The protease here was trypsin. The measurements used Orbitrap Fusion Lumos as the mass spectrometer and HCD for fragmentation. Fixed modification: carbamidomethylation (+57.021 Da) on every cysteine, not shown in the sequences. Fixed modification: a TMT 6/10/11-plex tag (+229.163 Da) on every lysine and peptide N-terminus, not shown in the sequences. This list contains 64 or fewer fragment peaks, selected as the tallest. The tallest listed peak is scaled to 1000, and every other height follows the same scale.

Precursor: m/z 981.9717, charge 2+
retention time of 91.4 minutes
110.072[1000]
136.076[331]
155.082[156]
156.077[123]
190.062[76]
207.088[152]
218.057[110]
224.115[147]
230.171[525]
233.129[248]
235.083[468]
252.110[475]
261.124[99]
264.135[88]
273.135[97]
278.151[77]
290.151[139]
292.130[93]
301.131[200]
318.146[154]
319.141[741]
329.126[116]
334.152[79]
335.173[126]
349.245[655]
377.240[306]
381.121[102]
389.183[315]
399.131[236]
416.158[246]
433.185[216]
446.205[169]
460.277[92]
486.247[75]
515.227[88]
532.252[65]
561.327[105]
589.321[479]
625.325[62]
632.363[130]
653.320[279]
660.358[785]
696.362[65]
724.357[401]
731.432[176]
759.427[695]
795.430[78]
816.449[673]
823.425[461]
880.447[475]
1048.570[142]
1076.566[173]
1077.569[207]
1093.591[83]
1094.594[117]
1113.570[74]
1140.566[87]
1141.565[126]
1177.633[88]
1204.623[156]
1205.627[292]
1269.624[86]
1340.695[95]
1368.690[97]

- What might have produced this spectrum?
  * FM[+15.9949]EAVGPYQYVNHY (99%)

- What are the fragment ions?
  110.072  imm. H
136.076  imm. Y
230.171  intact tag
301.131  y(2)-H2O
318.146  int GPY
319.141  y(2)
349.245  a(1)
377.240  b(1)
389.183  int PYQ
416.158  y(3)-NH3
433.185  y(3)
446.205  int GPYQ
460.277  b(2)-CH4SO
515.227  y(4)-NH3
532.252  y(4)
589.321  b(3)-CH4SO
625.325  a(3)
653.320  b(3)
660.358  b(4)-CH4SO
696.362  a(4)
724.357  b(4)
759.427  b(5)-CH4SO
795.430  a(5)
816.449  b(6)-CH4SO
823.425  b(5)
880.447  b(6)
1076.566  b(8)-CH4SO
1077.569  b(8)-CH4SO 13C
1140.566  b(8)
1204.623  b(9)-CH4SO

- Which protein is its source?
  Cephalosporin hydroxylase (Dhaf_4184, B8FTV0), residues 32 to 45.

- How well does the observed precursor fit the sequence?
  The calculated m/z is 981.9665, so the error is +5.3 ppm.